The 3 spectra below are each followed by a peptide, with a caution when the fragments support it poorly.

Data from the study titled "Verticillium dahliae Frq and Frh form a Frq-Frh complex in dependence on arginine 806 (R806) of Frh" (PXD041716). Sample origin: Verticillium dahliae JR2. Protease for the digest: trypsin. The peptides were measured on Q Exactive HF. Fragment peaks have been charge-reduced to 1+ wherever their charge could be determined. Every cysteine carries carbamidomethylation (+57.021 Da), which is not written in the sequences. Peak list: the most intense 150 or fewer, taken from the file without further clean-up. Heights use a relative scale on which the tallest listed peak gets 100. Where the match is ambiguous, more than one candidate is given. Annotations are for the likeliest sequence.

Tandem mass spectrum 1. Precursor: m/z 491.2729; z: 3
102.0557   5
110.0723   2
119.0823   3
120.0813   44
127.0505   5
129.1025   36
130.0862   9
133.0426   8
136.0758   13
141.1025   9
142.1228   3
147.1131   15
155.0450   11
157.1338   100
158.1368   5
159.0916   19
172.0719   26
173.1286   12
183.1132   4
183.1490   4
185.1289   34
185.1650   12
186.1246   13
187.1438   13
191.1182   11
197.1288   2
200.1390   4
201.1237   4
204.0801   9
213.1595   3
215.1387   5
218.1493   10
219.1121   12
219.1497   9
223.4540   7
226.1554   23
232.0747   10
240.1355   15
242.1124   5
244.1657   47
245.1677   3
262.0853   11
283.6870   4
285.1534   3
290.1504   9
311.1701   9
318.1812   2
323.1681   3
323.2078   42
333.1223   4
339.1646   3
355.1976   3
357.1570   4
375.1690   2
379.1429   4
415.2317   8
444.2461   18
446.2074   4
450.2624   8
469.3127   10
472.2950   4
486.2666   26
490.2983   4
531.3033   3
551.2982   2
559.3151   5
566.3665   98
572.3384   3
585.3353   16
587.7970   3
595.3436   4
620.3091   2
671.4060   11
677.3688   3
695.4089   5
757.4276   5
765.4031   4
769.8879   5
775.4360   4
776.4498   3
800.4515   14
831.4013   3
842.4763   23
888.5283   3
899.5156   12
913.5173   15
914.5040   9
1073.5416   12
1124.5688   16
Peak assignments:
102.06: imm(E)
120.08: imm(F)
129.10: y1-H2O
130.09: y1-NH3
133.04: imm(C(cam))
147.11: y1
157.13: a2
158.14: a2 13C
185.13: b2
187.14: internal LT-CO
191.12: internal AF-CO
197.13: internal LT-H2O
204.08: internal CA-CO
215.14: internal LT
219.11: internal AF
226.16: y2-H2O
232.07: internal CA
244.17: y2
245.17: y2 13C
262.09: internal TC
283.69: y5^2+
323.21: internal PPK
333.12: internal TCA
357.16: internal LTC-H2O
375.17: internal LTC
379.14: internal CAF
446.21: internal LTCA
469.31: y4
566.37: y5
587.80: y10^2+
695.41: y6
842.48: y7
913.52: y8
1073.54: y9
Match: AILTCAFEPPKPK
Reliability: 99%

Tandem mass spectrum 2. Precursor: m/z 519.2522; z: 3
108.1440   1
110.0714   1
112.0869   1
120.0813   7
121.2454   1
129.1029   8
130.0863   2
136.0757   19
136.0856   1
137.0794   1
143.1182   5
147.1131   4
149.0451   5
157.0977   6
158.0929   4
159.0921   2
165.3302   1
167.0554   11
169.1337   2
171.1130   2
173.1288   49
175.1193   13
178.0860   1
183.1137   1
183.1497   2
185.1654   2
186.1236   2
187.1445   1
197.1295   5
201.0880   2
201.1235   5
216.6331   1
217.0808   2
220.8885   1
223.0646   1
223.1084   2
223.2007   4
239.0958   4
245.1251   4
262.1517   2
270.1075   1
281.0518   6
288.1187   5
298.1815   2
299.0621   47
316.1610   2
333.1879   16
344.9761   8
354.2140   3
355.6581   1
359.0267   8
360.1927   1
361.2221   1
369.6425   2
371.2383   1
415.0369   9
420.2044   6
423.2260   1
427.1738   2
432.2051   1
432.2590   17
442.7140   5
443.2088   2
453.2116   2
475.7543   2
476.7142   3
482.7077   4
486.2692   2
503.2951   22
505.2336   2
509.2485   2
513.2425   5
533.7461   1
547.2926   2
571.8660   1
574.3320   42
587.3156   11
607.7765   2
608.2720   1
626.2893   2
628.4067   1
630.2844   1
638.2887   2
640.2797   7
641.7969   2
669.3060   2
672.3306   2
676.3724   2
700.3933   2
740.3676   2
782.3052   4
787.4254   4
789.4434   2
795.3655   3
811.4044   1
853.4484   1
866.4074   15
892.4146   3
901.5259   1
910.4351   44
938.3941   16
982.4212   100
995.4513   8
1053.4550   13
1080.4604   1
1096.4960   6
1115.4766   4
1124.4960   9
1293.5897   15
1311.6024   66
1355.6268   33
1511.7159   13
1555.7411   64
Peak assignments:
112.09: imm(R-NH3)
136.08: imm(Y)
137.08: imm(Y) 13C
143.12: internal AV-CO
158.09: y1-NH3
169.13: internal PV-CO
171.11: internal AV
173.13: a2
175.12: y1
183.11: b2-H2O
197.13: internal PV
201.12: b2
216.63: y4^2+
245.13: y2-NH3
262.15: y2
316.16: y3-NH3
333.19: y3
360.19: internal PVY
432.26: y4
486.27: y5-NH3
503.30: y5
574.33: y6
982.42: b9
1053.46: b10
1096.50: a11
1124.50: b11
1355.63: y13
1555.74: p
Match: SLPVYTPADAAVASR with a calcium ion in place of two protons (+37.947 Da) (unlocalised)
Reliability: 90%

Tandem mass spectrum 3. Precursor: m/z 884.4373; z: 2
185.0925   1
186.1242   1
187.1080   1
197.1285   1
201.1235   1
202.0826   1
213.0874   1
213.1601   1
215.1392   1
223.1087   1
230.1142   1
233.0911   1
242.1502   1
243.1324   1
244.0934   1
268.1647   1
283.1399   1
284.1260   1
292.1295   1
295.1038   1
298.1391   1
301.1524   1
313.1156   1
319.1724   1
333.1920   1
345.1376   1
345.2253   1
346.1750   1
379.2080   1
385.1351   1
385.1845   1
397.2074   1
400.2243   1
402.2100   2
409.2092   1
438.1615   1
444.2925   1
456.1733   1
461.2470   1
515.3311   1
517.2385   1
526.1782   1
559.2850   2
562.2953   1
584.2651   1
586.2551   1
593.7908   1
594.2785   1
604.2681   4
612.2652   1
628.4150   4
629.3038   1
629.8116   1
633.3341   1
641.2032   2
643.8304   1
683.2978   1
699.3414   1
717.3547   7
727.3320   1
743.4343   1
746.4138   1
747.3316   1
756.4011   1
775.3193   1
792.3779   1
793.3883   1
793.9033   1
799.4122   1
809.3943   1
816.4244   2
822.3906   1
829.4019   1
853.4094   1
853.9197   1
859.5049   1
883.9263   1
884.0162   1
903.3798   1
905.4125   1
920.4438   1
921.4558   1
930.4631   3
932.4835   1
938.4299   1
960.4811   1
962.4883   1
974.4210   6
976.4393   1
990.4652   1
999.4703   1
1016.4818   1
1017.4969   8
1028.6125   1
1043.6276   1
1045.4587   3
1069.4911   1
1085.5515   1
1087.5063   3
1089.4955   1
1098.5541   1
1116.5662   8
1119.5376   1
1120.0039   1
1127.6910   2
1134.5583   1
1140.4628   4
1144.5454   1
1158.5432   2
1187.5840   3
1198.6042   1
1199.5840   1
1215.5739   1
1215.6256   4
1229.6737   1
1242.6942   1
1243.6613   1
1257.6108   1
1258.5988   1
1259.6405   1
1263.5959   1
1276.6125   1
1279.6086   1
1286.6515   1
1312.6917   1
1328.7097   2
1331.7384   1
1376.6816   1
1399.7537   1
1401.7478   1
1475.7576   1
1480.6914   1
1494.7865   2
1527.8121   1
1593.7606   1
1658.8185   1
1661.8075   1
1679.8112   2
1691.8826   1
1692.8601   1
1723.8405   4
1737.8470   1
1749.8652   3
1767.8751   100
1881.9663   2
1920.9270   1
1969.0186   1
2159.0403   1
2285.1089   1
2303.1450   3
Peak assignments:
345.23: y3
444.29: y4
515.33: y5
526.18: b5
628.42: y6
641.20: b6
743.43: y7
1028.61: y10
1127.69: y11
1140.46: b11
1242.69: y12
1376.68: y13-NH3
1480.69: b15
1494.79: y14
1593.76: b16
1767.88: p
Match: SGETEDVTIADIAVGLR + a sodium ion in place of a proton (+21.982 Da) (site open)
Reliability: 40%
Also possible: other (60%)